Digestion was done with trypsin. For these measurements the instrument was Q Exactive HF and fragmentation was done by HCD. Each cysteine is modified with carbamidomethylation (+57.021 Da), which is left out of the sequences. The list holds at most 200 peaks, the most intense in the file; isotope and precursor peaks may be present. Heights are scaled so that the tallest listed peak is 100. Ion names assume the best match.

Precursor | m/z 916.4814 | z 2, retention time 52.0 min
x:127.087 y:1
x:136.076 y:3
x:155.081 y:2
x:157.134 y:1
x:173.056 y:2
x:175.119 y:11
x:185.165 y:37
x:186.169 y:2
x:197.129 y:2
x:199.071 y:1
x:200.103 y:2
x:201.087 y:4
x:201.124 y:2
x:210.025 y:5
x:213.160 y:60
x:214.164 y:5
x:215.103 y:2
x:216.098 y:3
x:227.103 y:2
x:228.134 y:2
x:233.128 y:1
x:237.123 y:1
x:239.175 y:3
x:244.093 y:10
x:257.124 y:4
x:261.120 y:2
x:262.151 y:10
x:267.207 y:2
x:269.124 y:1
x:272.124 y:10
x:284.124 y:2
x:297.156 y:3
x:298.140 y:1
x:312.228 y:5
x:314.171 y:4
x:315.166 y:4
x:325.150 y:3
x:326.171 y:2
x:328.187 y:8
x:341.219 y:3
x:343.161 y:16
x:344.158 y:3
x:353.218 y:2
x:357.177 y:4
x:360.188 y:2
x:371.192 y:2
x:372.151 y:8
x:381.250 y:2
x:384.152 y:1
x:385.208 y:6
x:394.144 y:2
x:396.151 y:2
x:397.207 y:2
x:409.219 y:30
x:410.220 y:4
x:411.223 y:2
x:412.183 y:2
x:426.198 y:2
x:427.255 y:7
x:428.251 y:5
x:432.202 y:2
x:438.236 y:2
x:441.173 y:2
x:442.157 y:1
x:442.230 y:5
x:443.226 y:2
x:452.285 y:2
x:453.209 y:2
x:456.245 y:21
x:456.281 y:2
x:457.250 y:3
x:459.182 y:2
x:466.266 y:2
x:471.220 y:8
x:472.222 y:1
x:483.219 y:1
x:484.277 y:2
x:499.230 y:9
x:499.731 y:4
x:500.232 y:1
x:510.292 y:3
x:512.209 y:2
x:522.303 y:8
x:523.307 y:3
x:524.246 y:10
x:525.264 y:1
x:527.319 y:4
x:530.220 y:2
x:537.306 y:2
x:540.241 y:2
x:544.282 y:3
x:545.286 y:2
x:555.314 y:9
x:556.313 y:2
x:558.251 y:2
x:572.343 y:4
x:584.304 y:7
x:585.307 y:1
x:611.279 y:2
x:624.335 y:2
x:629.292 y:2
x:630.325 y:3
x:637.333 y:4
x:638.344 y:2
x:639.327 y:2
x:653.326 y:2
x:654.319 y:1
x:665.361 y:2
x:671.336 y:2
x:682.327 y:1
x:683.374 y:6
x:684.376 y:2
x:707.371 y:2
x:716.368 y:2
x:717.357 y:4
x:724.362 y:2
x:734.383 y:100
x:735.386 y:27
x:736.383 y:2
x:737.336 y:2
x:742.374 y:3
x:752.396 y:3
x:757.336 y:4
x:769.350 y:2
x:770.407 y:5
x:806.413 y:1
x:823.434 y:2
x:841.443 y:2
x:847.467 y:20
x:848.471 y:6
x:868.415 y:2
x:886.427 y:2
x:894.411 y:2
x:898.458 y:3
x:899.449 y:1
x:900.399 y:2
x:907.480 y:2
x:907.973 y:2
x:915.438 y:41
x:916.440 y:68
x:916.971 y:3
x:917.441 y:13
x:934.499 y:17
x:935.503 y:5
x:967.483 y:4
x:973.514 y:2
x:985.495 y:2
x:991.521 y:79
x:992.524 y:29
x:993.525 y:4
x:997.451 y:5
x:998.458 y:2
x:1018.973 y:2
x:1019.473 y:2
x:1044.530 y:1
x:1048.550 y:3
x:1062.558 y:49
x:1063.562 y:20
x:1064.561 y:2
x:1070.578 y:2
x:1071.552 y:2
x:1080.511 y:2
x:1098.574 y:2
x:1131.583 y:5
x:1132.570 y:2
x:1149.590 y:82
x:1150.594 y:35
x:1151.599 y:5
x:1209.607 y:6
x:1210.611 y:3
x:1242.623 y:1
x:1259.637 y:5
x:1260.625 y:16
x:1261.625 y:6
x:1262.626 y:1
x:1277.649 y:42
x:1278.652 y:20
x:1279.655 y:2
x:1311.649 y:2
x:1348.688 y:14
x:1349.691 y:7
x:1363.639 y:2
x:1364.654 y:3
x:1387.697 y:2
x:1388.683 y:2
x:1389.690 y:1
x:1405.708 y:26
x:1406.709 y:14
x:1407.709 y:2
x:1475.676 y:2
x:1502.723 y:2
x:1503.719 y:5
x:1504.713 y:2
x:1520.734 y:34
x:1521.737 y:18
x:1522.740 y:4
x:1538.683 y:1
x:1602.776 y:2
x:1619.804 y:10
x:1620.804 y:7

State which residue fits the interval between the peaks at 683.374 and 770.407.
The gap is 87.033, which matches serine (S), residue mass 87.032.

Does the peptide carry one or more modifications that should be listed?
None.

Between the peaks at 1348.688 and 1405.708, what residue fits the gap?
It works out to 57.020, which fits glycine (G) (residue mass 57.021).

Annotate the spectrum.
internal DG = 173.056, y(1) = 175.119, a(2) = 185.165, a(2) isotope = 186.169, internal AQ = 200.103, internal SL = 201.124, b(2) = 213.160, b(2) isotope = 214.164, internal VD = 215.103, internal QS = 216.098, internal DGA = 244.093, internal GAQ = 257.124, y(2) = 262.151, internal VDG = 272.124, b(3) = 312.228, internal PLD = 326.171, internal LVD = 328.187, internal VDGA = 343.161, internal GAQS = 344.158, internal DGAQ = 372.151, internal LVDG = 385.208, y(3) = 409.219, y(3) isotope = 410.220, b(4) = 427.255, a(5) = 456.281, b(5)-H2O = 466.266, b(5) = 484.277, y(4) = 524.246, a(6) = 527.319, b(6)-H2O = 537.306, b(6) = 555.314, b(6) isotope = 556.313, y(12)-H2O++ = 630.325, y(5) = 637.333, y(12)++ = 639.327, b(7)-H2O = 665.361, b(7) = 683.374, b(7) isotope = 684.376, y(6)-H2O = 716.368, y(6)-NH3 = 717.357, y(6) = 734.383, y(6) isotope = 735.386, y(6) 2nd isotope = 736.383, b(8)-H2O = 752.396, b(8) = 770.407, b(9)-H2O = 823.434, b(9) = 841.443, y(7) = 847.467, y(7) isotope = 848.471, b(10) = 898.458, parent-H2O++ = 907.480, y(8) = 934.499, y(8) isotope = 935.503, b(11)-H2O = 967.483, y(9)-H2O = 973.514, b(11) = 985.495, y(9) = 991.521, y(9) isotope = 992.524, y(9) 2nd isotope = 993.525, y(10) = 1062.558, y(10) isotope = 1063.562, y(10) 2nd isotope = 1064.561, a(12) = 1070.578, b(12) = 1098.574, y(11)-H2O = 1131.583, y(11)-NH3 = 1132.570, y(11) = 1149.590, y(11) isotope = 1150.594, y(11) 2nd isotope = 1151.599, y(12)-H2O = 1259.637, y(12)-NH3 = 1260.625, y(12)-NH3 isotope = 1261.625, y(12)-NH3 2nd isotope = 1262.626, y(12) = 1277.649, y(12) isotope = 1278.652, y(12) 2nd isotope = 1279.655, y(13) = 1348.688, y(13) isotope = 1349.691, y(14)-H2O = 1387.697, y(14)-NH3 = 1388.683, y(14)-NH3 isotope = 1389.690, y(14) = 1405.708, y(14) isotope = 1406.709, y(14) 2nd isotope = 1407.709, y(15)-H2O = 1502.723, y(15)-NH3 = 1503.719, y(15)-NH3 isotope = 1504.713, y(15) = 1520.734, y(15) isotope = 1521.737, y(15) 2nd isotope = 1522.740, y(16)-NH3 = 1602.776, y(16) = 1619.804, y(16) isotope = 1620.804

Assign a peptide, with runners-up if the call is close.
VLVDGAQSAGSLPLDFSR (prob. 0.99)

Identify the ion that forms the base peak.
The identity of the m/z 734.383 peak is y(6): the last 6 residues (PLDFSR), charge 1+.